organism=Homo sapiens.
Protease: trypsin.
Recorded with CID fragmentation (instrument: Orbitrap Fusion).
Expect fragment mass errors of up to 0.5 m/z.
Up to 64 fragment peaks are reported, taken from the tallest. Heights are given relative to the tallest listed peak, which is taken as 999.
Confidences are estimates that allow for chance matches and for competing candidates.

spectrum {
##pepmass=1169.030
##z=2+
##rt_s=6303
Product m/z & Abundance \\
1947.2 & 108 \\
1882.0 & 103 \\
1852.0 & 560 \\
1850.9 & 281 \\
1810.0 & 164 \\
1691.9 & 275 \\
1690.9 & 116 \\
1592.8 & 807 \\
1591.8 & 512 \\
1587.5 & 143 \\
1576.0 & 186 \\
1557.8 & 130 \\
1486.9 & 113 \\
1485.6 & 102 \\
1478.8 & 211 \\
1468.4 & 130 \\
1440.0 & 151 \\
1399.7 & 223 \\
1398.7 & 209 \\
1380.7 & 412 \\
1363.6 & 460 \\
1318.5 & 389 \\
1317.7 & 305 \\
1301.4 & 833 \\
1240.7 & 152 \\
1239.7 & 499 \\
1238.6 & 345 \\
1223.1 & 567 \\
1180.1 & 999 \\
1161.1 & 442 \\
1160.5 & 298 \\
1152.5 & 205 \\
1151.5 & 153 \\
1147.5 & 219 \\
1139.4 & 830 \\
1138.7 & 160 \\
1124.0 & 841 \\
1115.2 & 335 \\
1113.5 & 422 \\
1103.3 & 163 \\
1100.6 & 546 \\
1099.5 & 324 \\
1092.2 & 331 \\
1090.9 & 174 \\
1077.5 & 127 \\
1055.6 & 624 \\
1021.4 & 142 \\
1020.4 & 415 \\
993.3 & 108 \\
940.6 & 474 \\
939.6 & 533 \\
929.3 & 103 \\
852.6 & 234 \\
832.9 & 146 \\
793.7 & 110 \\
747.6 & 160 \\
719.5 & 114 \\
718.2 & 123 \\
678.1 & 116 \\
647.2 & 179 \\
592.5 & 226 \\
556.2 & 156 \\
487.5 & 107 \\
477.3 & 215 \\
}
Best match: (tmt)-AWC(cam)VNC(cam)FAC(cam)STC(cam)NTK(tmt) (99%)
Mods: a TMT 6/10/11-plex tag on the N-terminus, carbamidomethylation on C3, carbamidomethylation on C6, carbamidomethylation on C9, carbamidomethylation on C12 and a TMT 6/10/11-plex tag on K15
Theoretical neutral mass: 2336.0576 Da
Bond coverage: 8 of 14
From protein: LIM and senescent cell antigen-like-containing domain protein 1 (LIMS1, P48059)
Position in protein: 270-284
Species: Homo sapiens
Residues whose order the peaks leave open: A1-W2, N5-C6, F7-A8, T11-N13, T14-K15
Fragment assignments: y6 at 939.6 | y11 at 1591.8 | b6 at 1020.4 | b8 at 1238.6 | y7 at 1099.5 | y9 at 1317.7 | y13 at 1850.9 | y5 at 852.6 | b9 iso1 at 1399.7 | y2 at 477.3 | b9 at 1398.7 | b6 iso1 at 1021.4 | y12 at 1690.9 | b2 at 487.5 | b10 at 1485.6